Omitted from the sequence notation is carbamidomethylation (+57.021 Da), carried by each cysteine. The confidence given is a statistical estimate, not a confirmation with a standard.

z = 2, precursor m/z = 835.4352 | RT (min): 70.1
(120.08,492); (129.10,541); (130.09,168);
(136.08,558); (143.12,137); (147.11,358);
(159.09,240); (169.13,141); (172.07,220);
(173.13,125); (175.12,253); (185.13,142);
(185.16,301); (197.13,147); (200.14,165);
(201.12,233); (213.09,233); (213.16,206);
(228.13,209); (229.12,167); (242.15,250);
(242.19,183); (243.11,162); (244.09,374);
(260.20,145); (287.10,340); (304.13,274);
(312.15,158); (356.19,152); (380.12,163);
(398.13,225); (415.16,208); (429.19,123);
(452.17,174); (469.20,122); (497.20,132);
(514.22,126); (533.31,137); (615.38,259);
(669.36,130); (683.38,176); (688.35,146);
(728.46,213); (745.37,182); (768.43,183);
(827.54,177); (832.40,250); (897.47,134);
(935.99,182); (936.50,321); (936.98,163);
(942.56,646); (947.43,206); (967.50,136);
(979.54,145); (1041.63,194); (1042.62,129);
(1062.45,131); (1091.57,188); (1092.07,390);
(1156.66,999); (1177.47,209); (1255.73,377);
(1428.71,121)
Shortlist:
#1 GNDQVDVDVLNQLIK - probable
Mods: none
Formula: C71H120N20O26
Precursor error: -7.4 ppm
Explained intensity: 38%
Bond coverage: 11 of 14
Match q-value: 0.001
Taxon: Psylliodes chrysocephalus
Residues whose order the peaks leave open: G1-N2, N11-L13
Peak labels: 147.11 (y1) | 260.20 (y2) | 615.38 (y5) | 728.46 (y6) | 827.54 (y7) | 942.56 (y8) | 1041.63 (y9) | 1156.66 (y10) | 1255.73 (y11) | 172.07 (b2) | 287.10 (b3) | 415.16 (b4) | 514.22 (b5) | 129.10 (y1-18) | 130.09 (y1-17) | 242.19 (y2-18) | 398.13 (b4-17) | 497.20 (b5-17) | 356.19 (internal LNQ)

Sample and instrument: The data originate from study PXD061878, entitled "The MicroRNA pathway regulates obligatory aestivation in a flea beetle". The specimen is from Psylliodes chrysocephalus. Sample details: material: whole body, adult females (pool of 4). enzyme=trypsin. Instrument: Q Exactive; fragmentation: HCD.